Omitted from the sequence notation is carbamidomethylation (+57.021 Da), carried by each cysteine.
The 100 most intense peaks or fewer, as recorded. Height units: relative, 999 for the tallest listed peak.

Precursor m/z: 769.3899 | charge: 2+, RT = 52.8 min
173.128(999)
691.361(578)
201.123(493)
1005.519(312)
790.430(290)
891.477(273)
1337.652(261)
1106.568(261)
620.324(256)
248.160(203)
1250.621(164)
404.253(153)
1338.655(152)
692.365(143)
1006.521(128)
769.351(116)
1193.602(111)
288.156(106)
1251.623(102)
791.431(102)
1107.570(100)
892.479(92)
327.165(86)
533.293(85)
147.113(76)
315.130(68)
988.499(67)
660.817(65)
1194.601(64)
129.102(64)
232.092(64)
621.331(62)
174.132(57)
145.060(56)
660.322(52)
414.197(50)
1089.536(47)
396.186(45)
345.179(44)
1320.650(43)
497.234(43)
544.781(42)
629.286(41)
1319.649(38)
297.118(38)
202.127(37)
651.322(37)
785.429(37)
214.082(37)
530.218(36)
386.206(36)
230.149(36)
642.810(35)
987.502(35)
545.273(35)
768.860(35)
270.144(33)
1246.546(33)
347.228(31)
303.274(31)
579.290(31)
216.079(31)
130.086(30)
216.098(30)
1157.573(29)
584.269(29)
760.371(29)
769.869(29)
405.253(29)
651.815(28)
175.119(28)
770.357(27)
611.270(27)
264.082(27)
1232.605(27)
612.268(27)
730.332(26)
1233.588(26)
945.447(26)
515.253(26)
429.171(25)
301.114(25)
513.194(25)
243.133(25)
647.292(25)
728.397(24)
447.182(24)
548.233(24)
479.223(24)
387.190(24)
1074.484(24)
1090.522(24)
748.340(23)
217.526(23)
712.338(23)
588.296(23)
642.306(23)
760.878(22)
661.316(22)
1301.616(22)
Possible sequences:
1. SLSGSTNTVASEGVTK (high)
Calculated mass: 1536.7631 Da
Precursor mass error: +1.4 ppm
Bond coverage: 14 of 15
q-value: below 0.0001
From protein: Syntaxin-binding protein 5-like (STXBP5L, Q9Y2K9)
Species: Homo sapiens
Annotation: 129.102 y1-18, 130.086 y1-17, 145.060 internal-SG, 147.113 y1, 173.128 a2, 174.132 a2 isotope, 201.123 b2, 202.127 b2 isotope, 214.082 internal-SGS-18, 216.098 internal-TN, 230.149 y2-18, 232.092 internal-SGS, 248.160 y2, 270.144 b3-18, 288.156 b3, 327.165 b4-18, 345.179 b4, 347.228 y3, 386.206 internal-NTVA, 387.190 internal-VASE, 404.253 y4, 405.253 y4 isotope, 414.197 b5-18, 533.293 y5, 544.781 y11-18^2, 545.273 y11-17^2, 588.296 y12-18^2, 620.324 y6, 621.331 y6 isotope, 629.286 b7-18, 647.292 b7, 660.322 y14-18^2, 660.817 y14-17^2, 661.316 y14-17^2 isotope, 691.361 y7, 692.365 y7 isotope, 730.332 b8-18, 748.340 b8, 790.430 y8, 791.431 y8 isotope, 891.477 y9, 892.479 y9 isotope, 987.502 y10-18, 988.499 y10-17, 1005.519 y10, 1006.521 y10 isotope, 1089.536 y11-17, 1106.568 y11, 1107.570 y11 isotope, 1193.602 y12, 1194.601 y12 isotope, 1232.605 y13-18, 1233.588 y13-17, 1250.621 y13, 1251.623 y13 isotope, 1319.649 y14-18, 1320.650 y14-18 isotope, 1337.652 y14, 1338.655 y14 isotope

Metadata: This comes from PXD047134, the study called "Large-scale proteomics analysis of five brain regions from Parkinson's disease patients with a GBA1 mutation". The sample was obtained from Homo sapiens. Experimental condition: material: brain tissue; clinical group: idiopathic Parkinson's disease. Enzyme used for proteolysis: trypsin. Instrument = Q Exactive HF; fragmentation = HCD.